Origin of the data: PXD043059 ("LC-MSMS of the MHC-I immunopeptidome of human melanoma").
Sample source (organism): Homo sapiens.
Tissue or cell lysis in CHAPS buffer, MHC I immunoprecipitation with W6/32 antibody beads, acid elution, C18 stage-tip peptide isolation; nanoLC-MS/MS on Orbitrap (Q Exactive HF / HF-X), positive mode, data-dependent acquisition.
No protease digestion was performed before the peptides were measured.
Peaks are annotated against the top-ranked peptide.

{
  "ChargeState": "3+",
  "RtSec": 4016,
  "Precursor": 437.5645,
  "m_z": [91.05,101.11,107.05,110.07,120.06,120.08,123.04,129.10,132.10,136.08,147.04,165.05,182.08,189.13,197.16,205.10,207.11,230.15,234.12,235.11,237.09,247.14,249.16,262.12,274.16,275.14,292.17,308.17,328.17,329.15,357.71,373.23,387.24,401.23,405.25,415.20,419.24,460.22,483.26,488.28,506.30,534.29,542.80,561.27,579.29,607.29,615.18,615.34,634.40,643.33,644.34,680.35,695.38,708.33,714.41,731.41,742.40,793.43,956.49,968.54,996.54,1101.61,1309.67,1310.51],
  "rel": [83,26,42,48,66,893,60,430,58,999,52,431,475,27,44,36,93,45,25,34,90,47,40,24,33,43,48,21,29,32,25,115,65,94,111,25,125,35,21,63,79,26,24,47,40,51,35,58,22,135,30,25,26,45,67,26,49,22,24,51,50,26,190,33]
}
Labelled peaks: 101.11 [a1] | 120.08 [imm. F] | 136.08 [imm. Y] | 182.08 [y1] | 207.11 [int(SF-CO)] | 230.15 [int(TK)] | 234.12 [int(FN-CO)] | 235.11 [int(SF)] | 262.12 [int(FN)] | 274.16 [b2-H2O] | 275.14 [b2-NH3] | 292.17 [b2] | 329.15 [y2] | 387.24 [b3-H2O] | 405.25 [b3] | 483.26 [b8-NH3++] | 488.28 [b4-H2O] | 506.30 [b4]
Proposed sequence: KYITKSFNFY
Probability correct: 99%
Modifications: none; Formula: C65H91N13O16; Calculated monoisotopic mass: 1309.6707 Da; Mass error: +0.8 ppm; Share of listed intensity explained: 50%; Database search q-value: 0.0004; Protein match: Poly(A)-specific ribonuclease PARN (PARN, O95453); Observed mass: 1309.672 Da; Order taken from the database: K1-Y2, K5-N8